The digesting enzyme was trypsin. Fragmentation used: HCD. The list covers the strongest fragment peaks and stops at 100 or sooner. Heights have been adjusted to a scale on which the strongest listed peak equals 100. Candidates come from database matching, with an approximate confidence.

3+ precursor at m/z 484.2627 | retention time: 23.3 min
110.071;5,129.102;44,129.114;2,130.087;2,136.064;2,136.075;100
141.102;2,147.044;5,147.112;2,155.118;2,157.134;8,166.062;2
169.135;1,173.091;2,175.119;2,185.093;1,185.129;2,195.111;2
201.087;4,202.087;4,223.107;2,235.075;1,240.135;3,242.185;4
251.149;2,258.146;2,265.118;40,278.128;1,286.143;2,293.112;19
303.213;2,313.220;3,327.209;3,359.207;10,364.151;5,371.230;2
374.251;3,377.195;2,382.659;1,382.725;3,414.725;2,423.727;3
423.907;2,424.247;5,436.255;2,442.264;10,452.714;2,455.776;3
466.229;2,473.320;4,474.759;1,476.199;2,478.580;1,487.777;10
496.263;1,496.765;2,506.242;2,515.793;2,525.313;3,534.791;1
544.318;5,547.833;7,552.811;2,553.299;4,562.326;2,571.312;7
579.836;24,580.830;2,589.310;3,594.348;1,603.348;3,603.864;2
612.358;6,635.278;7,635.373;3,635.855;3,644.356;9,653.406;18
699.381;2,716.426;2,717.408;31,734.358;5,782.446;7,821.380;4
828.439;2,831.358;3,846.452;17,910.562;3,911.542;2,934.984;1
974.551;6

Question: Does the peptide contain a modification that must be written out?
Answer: Yes, report oxidation on M8.

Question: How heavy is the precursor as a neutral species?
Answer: 1449.766 Da, i.e. (m/z − 1.00728) × 3.

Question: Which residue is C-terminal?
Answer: That is lysine (K).

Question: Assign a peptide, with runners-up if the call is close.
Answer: YEALKEPM(ox)VARK (confident, 99%)

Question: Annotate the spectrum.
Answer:
- 129.102: y_1-18
- 129.114: immonium R
- 130.087: y_1-17
- 136.075: immonium Y
- 147.112: y_1
- 157.134: AL-28 internal
- 173.091: EA-28 internal
- 185.129: AL internal
- 201.087: EA internal
- 240.135: KE-18 internal
- 242.185: LK internal
- 258.146: KE internal
- 265.118: a_2
- 293.112: b_2
- 303.213: y_2
- 327.209: y_6-64(2+)
- 359.207: y_6(2+)
- 364.151: b_3
- 371.230: LKE internal
- 374.251: y_3
- 414.725: y_7-18(2+)
- 423.727: y_7(2+)
- 442.264: EALK internal
- 455.776: y_8-64(2+)
- 473.320: y_4
- 478.580: precursor-17(3+)
- 487.777: y_8(2+)
- 544.318: y_9(2+)
- 547.833: y_10-64(2+)
- 579.836: y_10(2+)
- 612.358: y_11-64(2+)
- 644.356: y_11(2+)
- 653.406: y_6-64
- 717.408: y_6
- 782.446: y_7-64
- 828.439: y_7-18
- 846.452: y_7
- 974.551: y_8

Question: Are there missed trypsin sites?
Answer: Yes, 2; the enzyme did not cut after K5 and R11.